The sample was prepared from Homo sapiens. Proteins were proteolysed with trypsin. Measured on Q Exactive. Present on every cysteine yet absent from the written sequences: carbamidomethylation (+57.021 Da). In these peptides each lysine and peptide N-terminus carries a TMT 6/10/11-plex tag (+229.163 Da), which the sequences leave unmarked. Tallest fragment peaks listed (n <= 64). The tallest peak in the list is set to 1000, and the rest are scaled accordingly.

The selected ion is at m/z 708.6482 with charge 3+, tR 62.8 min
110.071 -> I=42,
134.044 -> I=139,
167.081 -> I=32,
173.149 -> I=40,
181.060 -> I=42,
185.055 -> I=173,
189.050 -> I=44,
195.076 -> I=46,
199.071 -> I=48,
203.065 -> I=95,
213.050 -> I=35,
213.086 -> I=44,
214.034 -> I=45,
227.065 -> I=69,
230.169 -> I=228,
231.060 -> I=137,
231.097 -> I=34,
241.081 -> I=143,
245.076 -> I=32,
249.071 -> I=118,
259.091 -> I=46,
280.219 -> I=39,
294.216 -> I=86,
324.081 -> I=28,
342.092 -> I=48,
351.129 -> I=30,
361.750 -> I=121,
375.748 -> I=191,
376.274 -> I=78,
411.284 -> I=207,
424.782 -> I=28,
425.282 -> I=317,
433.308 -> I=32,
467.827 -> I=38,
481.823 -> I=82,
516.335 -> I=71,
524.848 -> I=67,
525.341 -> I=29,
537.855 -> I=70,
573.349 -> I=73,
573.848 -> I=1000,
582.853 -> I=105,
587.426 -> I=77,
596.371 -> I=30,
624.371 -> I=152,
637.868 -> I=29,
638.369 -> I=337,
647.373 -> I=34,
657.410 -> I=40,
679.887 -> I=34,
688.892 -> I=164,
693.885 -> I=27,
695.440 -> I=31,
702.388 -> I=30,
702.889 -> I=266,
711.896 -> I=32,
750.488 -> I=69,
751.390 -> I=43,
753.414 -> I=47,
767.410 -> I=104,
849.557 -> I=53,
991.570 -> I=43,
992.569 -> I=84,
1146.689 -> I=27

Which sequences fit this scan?
* KYVIS[Phospho]DEEEEDDD, probability 99%

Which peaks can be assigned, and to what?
[(134.044, "y1"), (249.071, "y2"), (587.426, "b1"), (294.216, "b1++"), (750.488, "b2"), (375.748, "b2++"), (849.557, "b3"), (425.282, "b3++"), (481.823, "b4++"), (231.060, "y2-H2O"), (516.335, "b5-H3PO4++"), (1146.689, "b6-H3PO4"), (573.848, "b6-H3PO4++"), (638.369, "b7-H3PO4++"), (702.889, "b8-H3PO4++"), (767.410, "b9-H3PO4++"), (227.065, "int(DE-H2O)"), (231.097, "int(EE-CO)"), (241.081, "int(EE-H2O)"), (245.076, "int(DE)"), (259.091, "int(EE)"), (230.169, "intact tag")]

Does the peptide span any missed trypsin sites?
After K1; 1 in total.

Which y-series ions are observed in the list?
y1 and y2.

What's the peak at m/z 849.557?
Peak m/z 849.557 -> b3: the first 3 residues (KYV), charge 1+.

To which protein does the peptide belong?
RNA polymerase-associated protein LEO1 (LEO1, Q8WVC0), residues 654 to 666.